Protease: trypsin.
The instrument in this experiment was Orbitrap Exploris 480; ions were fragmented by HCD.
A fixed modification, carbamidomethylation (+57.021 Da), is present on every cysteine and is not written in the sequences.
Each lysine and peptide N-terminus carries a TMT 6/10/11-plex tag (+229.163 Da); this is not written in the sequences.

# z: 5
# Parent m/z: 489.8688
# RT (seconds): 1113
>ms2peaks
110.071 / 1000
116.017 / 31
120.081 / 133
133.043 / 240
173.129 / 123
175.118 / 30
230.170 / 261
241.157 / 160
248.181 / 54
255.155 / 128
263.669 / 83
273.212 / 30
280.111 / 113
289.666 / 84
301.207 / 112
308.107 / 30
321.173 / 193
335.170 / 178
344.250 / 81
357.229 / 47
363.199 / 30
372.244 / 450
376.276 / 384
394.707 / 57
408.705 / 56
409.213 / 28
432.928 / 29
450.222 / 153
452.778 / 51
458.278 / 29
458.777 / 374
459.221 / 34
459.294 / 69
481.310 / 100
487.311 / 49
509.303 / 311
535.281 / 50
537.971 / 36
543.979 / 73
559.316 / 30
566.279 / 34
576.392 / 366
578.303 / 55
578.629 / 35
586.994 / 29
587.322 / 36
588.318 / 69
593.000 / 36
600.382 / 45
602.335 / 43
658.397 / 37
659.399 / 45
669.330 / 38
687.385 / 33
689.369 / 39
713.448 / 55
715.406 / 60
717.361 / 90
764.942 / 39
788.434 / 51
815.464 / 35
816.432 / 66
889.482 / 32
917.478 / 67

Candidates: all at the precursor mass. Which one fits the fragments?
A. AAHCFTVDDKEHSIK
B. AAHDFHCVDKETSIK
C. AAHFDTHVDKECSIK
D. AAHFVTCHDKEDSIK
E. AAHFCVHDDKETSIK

A, which is AAHCFTVDDKEHSIK. Matched b and y ions per candidate: 19 for A, 6 for B, 6 for C, 7 for D and 9 for E.

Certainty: 99%
Fragment matches:
m/z 376.276: y(1)
m/z 576.392: y(3)
m/z 713.448: y(4)
m/z 357.229: y(4)^2
m/z 600.382: y(6)^2
m/z 715.406: y(8)^2
m/z 764.942: y(9)^2
m/z 815.464: y(10)^2
m/z 543.979: y(10)^3
m/z 593.000: y(11)^3
m/z 301.207: b(1)
m/z 372.244: b(2)
m/z 509.303: b(3)
m/z 255.155: b(3)^2
m/z 669.330: b(4)
m/z 335.170: b(4)^2
m/z 408.705: b(5)^2
m/z 566.279: b(8)^2
m/z 535.281: b(10)^3
m/z 450.222: b(6)-H2O^2
m/z 273.212: a(1)
m/z 344.250: a(2)
m/z 481.310: a(3)
m/z 280.111: internal CF-CO
m/z 308.107: internal CF
m/z 487.311: internal KE
m/z 588.318: internal DDK
m/z 602.335: internal DKE
m/z 687.385: internal VDDK
m/z 717.361: internal DDKE
m/z 110.071: imm. H
m/z 120.081: imm. F
m/z 133.043: imm. C(cam)
m/z 230.170: tag ion